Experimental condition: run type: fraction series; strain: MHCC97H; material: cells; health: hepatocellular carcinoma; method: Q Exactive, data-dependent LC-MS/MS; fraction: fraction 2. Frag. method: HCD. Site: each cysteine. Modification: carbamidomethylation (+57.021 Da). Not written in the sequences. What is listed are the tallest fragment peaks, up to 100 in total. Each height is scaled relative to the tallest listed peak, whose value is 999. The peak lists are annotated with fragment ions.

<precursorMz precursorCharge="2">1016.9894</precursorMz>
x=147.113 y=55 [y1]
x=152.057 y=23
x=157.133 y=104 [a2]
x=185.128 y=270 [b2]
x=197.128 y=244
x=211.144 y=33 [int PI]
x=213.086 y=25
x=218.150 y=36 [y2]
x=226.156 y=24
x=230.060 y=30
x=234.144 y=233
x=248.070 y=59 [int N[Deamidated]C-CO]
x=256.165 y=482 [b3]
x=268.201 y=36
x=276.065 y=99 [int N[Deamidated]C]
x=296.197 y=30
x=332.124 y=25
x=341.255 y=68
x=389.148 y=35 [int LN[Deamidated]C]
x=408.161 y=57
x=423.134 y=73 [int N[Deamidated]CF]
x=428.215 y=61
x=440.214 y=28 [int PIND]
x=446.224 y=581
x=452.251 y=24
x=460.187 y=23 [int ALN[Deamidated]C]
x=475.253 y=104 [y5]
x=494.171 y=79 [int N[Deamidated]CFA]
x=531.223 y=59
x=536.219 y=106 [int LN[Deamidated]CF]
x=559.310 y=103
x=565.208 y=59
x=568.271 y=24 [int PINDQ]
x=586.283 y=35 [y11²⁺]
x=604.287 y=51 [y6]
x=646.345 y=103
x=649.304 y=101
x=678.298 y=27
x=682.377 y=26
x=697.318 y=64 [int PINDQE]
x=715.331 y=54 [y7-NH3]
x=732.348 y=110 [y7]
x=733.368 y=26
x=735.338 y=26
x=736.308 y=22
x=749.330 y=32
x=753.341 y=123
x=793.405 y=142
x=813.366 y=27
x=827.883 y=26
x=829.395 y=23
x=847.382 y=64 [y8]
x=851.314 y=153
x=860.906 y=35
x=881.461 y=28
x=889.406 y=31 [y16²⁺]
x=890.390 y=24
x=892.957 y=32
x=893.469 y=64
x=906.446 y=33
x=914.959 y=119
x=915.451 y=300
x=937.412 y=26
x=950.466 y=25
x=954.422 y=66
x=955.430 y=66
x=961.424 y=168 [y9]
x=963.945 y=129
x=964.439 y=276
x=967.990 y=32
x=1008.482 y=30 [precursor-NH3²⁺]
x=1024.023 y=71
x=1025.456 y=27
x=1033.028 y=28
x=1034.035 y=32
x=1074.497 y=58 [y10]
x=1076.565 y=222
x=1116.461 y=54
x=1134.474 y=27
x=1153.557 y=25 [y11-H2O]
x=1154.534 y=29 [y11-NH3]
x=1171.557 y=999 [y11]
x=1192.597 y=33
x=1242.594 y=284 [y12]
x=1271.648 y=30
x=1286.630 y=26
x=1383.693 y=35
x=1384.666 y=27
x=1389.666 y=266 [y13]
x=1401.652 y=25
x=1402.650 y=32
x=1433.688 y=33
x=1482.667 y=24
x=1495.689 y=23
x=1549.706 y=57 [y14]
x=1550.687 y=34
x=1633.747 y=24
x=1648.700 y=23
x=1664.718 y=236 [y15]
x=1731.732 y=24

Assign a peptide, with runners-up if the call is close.
ALALN[Deamidated]CFAPINDQEGAEAK
Confidence: almost certain
Close rivals: none

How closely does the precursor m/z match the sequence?
The mass error is +3.5 ppm, as the calculated m/z is 1016.9859.

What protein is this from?
E3 ubiquitin-protein ligase UHRF1 (UHRF1, Q96T88), residues 507 to 525.